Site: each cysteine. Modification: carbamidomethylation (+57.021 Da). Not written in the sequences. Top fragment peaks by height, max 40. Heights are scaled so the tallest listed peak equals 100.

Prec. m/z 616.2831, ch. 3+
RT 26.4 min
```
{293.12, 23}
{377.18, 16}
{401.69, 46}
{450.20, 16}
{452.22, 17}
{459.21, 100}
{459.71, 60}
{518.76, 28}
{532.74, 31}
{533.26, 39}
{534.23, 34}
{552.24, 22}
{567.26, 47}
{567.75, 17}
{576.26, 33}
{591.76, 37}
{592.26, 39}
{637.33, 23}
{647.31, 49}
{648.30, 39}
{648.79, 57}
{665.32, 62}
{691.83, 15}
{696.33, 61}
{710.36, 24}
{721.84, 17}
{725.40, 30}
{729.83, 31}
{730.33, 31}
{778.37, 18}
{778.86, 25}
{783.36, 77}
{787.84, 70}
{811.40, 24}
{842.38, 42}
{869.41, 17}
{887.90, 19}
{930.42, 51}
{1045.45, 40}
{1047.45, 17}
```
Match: (+26)-HETASIHDFSYGVSDR (80%); else something else (20%)
Peak identities:
* 293.12 = b2
* 377.18 = y3
* 401.69 = b7++
* 450.20 = b8-H2O++
* 459.21 = b8++
* 532.74 = b9++
* 533.26 = y5
* 534.23 = b5-H2O
* 552.24 = b5
* 567.26 = b10-H2O++
* 576.26 = b10++
* 591.76 = y10++
* 592.26 = y10++ M+1
* 647.31 = b6-H2O
* 648.30 = y11++
* 648.79 = b11-H2O++
* 665.32 = b6
* 691.83 = y12++
* 696.33 = y6
* 783.36 = y7
* 842.38 = y15++
* 930.42 = y8
* 1045.45 = y9

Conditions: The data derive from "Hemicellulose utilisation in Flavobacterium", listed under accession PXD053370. The sample was taken from Flavobacterium sp. F52. Sample conditions: strain: DSM2064 (UW101); material: whole cells; medium: minimal A medium with xyloglucan. Protease for the digest: trypsin. Recorded on Orbitrap Fusion.